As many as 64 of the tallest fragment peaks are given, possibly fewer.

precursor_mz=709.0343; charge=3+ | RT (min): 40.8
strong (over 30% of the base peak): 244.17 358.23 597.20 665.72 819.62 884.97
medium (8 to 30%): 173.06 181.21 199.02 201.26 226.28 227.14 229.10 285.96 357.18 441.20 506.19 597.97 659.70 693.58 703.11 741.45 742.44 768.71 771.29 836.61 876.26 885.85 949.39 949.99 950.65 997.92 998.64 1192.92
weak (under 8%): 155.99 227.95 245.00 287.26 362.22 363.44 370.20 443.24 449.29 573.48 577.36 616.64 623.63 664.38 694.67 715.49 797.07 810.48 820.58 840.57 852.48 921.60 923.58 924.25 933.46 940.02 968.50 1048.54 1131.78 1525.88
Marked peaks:
244.17	y2 +PK
357.18	y3 +L
810.48	y7
923.58	y8 +L
1192.92	y10 +IR
597.20	y10++
768.71	y13++ +MPD
949.39	y16++ +EMT
997.92	y17++ +P
665.72	y17+++
229.10	b2 +MP
358.23	b3 +E
933.46	b8
771.29	b13++
226.28	y2-H2O
227.14	y2-NH3
940.02	y16-H2O++
201.26	a2
884.97	b15++ or y15++
Leading candidate: MPEMTMPDIRLPEVQLPK
Chance of being right: 0.99
Chemical formula: C93H157N23O27S3 | Intensity explained: 52% | Bond coverage: 10 of 17 | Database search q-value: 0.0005

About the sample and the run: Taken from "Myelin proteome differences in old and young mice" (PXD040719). Sample: Mus musculus. Digestion protease: trypsin. The measurements used Orbitrap Fusion Lumos as the mass spectrometer and HCD for fragmentation. Fragment m/z values are accurate only to about 0.5.